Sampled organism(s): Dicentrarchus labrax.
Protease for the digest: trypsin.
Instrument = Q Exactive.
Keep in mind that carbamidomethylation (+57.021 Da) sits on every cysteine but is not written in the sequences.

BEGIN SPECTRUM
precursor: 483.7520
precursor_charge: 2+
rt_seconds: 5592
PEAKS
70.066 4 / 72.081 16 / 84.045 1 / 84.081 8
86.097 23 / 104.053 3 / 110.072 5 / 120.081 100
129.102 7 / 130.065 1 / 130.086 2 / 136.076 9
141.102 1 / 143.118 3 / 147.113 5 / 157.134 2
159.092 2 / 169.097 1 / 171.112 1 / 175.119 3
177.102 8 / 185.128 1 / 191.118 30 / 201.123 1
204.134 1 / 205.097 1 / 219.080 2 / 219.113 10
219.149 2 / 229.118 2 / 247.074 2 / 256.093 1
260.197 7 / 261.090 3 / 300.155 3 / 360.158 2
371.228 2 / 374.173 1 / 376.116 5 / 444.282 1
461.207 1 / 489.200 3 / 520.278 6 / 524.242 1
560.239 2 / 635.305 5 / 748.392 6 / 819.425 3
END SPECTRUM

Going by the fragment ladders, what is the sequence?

The precursor's neutral mass is 965.489 Da, given m/z 483.7520 and charge 2+.

y ions: C-terminus first, starting mass water plus a proton (19.018):
y1 147.113: +128.095 = K
y2 260.197: +113.084 = L/I
y4 520.278: +260.081 = maybe E + M; order not shown
y5 635.305: +115.027 = D
y6 748.392: +113.087 = L/I
y7 819.425: +71.033 = A
From the final y ion to the whole peptide (MH+): 147.07 = F

What the steps support is FALD<gap 260.081>LK; they leave the rest open. I and L are not distinguished.

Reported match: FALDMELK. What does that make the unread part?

Gap 260.081 -> ME (260.083)
Calculated mass 965.489 Da; observed 965.489 Da.

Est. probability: 0.99
Assignments: Imm-E-H2O 84.045, Imm-K-NH3 84.081, Imm-L/I 86.097, Imm-M 104.053, Imm-F 120.081, y1-H2O 129.102, y1-NH3 130.086, y1 147.113, internal-AL-CO 157.134, internal-AL 185.128, a2 191.118, internal-LD-CO 201.123, internal-DM-CO 219.080, b2 219.113, internal-LD 229.118, internal-DM 247.074, y2 260.197, internal-ME 261.090, internal-ALD 300.155, internal-LDM 360.158, y3-H2O 371.228, internal-MEL 374.173, internal-DME 376.116, internal-LDME 489.200, y4 520.278, y5 635.305, y6 748.392, y7 819.425